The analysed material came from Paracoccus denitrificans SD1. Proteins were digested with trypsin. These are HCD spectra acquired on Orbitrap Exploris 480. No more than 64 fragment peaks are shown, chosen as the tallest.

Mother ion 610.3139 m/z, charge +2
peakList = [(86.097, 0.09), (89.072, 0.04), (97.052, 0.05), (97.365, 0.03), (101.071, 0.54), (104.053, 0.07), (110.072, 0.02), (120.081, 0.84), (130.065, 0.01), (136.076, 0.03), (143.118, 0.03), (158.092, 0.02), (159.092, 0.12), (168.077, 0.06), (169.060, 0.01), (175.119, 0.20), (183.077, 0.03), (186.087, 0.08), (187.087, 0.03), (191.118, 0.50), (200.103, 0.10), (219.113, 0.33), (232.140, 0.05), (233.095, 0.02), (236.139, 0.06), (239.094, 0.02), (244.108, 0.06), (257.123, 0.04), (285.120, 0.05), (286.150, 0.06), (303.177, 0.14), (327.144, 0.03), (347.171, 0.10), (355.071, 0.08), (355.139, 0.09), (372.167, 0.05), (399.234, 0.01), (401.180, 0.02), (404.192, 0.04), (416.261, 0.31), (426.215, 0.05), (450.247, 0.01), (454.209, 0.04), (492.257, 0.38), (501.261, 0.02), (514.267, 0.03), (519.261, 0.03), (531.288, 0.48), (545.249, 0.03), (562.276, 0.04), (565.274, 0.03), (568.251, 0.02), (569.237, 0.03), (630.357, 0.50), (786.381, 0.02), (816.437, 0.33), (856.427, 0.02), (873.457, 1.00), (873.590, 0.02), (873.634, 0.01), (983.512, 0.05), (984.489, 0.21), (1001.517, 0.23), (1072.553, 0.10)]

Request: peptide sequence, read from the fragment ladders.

The 2+ precursor at m/z 610.3139 corresponds to a neutral mass of 1218.613 Da.

y series, C-terminal residue first, counted from water plus a proton (19.018):
y1 175.119: +156.101 = R
y2 303.177: +128.058 = Q
y3 416.261: +113.084 = L/I
y4 531.288: +115.027 = D
y5 630.357: +99.069 = V
y6 816.437: +186.080 = W
y7 873.457: +57.020 = G
y8 1001.517: +128.060 = Q
y9 1072.553: +71.036 = A
What remains between the final y ion and the whole peptide (MH+)? 147.07 = F

b series, N-terminal end first, starting from the mass of a proton (1.007):
b2 219.113: +218.106 = possibly A + F (order not shown)
b3 347.171: +128.058 = Q
b4 404.192: +57.021 = G

The match is FAQGWVDIQR (calculated mass 1218.615 Da). Note that the steps do not separate L from I.

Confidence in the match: very strong
Peak labels: y1 175.119, y2 303.177, y3 416.261, y4 531.288, y5 630.357, y6 816.437, y7 873.457, y8 1001.517, y8++ 501.261, y9 1072.553, b2 219.113, b3 347.171, b4 404.192, y1-NH3 158.092, y2-NH3 286.150, y3-NH3 399.234, y4-NH3 514.267, y7-NH3 856.427, y8-H2O 983.512, y8-NH3 984.489, y8-H2O++ 492.257, a2 191.118, QG internal 186.087, AQ internal 200.103, GW internal 244.108, AQG internal 257.123, QGW internal 372.167, WVD internal 401.180, Imm-L/I 86.097, Imm-Q 101.071, Imm-F 120.081, Imm-W 159.092